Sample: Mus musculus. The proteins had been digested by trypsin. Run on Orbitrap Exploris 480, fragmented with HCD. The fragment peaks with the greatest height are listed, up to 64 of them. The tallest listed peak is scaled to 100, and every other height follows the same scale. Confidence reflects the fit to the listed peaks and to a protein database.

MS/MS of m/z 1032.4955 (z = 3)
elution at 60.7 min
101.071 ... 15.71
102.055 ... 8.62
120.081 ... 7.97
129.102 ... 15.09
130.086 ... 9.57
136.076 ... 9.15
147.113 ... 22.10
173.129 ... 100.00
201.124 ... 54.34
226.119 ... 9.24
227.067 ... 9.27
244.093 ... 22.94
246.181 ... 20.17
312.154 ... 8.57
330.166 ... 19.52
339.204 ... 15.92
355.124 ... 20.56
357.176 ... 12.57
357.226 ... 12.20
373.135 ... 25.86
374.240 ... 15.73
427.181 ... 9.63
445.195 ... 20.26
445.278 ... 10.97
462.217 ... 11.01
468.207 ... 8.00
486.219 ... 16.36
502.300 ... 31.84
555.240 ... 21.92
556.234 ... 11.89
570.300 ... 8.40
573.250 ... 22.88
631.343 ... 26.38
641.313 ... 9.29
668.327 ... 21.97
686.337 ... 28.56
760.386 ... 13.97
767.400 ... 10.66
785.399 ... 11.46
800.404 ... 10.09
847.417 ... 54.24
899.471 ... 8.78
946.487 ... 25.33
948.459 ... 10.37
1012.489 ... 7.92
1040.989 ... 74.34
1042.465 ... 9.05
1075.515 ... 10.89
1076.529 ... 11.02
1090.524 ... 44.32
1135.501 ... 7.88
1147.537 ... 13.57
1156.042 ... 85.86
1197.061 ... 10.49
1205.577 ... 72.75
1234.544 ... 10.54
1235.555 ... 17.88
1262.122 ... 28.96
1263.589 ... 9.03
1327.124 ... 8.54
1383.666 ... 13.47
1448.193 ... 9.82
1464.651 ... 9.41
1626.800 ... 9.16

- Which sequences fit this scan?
  SLEDQLVMVGQRVEFEC(cam)EVSEEGAQVK
Confidence: confident
Next best: none in contention

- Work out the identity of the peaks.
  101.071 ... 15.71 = imm Q
102.055 ... 8.62 = imm E
120.081 ... 7.97 = imm F
129.102 ... 15.09 = y1-18
130.086 ... 9.57 = y1-17
136.076 ... 9.15 = unassigned
147.113 ... 22.10 = y1
173.129 ... 100.00 = a2
201.124 ... 54.34 = b2
226.119 ... 9.24 = unassigned
227.067 ... 9.27 = unassigned
244.093 ... 22.94 = DQ internal
246.181 ... 20.17 = y2
312.154 ... 8.57 = b3-18
330.166 ... 19.52 = b3
339.204 ... 15.92 = unassigned
355.124 ... 20.56 = EDQ-18 internal
357.176 ... 12.57 = DQL internal
357.226 ... 12.20 = unassigned
373.135 ... 25.86 = EDQ internal
374.240 ... 15.73 = y3
427.181 ... 9.63 = b4-18
445.195 ... 20.26 = b4
445.278 ... 10.97 = y4
462.217 ... 11.01 = unassigned
468.207 ... 8.00 = unassigned
486.219 ... 16.36 = LEDQ internal
502.300 ... 31.84 = y5
555.240 ... 21.92 = b5-18
556.234 ... 11.89 = b5-17
570.300 ... 8.40 = unassigned
573.250 ... 22.88 = b5
631.343 ... 26.38 = y6
641.313 ... 9.29 = unassigned
668.327 ... 21.97 = b6-18
686.337 ... 28.56 = b6
760.386 ... 13.97 = y7
767.400 ... 10.66 = b7-18
785.399 ... 11.46 = b7
800.404 ... 10.09 = unassigned
847.417 ... 54.24 = y8
899.471 ... 8.78 = unassigned
946.487 ... 25.33 = y9
948.459 ... 10.37 = y16^2
1012.489 ... 7.92 = y17^2
1040.989 ... 74.34 = y18^2
1042.465 ... 9.05 = unassigned
1075.515 ... 10.89 = y10
1076.529 ... 11.02 = unassigned
1090.524 ... 44.32 = y19^2
1135.501 ... 7.88 = unassigned
1147.537 ... 13.57 = y20-17^2
1156.042 ... 85.86 = y20^2
1197.061 ... 10.49 = y21-17^2
1205.577 ... 72.75 = y21^2
1234.544 ... 10.54 = unassigned
1235.555 ... 17.88 = y11
1262.122 ... 28.96 = y22^2
1263.589 ... 9.03 = unassigned
1327.124 ... 8.54 = unassigned
1383.666 ... 13.47 = y24^2
1448.193 ... 9.82 = y25^2
1464.651 ... 9.41 = unassigned
1626.800 ... 9.16 = unassigned

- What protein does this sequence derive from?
  Myosin-binding protein C, cardiac-type (Mybpc3, O70468), residues 455 to 481.